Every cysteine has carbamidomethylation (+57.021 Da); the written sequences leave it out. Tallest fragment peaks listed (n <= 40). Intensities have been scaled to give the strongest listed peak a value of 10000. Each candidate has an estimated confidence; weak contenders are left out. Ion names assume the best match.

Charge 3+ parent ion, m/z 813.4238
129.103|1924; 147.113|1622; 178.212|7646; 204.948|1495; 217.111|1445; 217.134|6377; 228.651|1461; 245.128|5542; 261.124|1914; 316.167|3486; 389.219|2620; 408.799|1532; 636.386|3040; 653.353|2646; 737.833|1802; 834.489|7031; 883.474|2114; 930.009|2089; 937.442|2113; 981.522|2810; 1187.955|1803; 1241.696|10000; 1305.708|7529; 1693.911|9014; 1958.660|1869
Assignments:
- 636.386: y6+
- 834.489: y8+
- 981.522: y9+
- 1305.708: y12+
- 653.353: y12++
- 1693.911: y15+
- 316.167: internal-PFA
- 389.219: internal-PYK
Peptide: AEPFASAAPYKPQVM[Oxidation]PTPPPVAR
Probability correct: 0.60
Next best: anything else, probability 0.40

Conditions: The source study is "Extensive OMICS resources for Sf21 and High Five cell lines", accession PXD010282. The study's record names Spodoptera frugiperda and Trichoplusia ni. The sample: strain: High Five; material: cells; extract: tryptic peptides, high pH reversed-phase prefractionated; method: MaxQuant Andromeda peak list, HCD FTMS. Digestion of the proteins employed trypsin. Peaks come from MaxQuant's processed lists, in which most multiply charged fragments are given as 1+.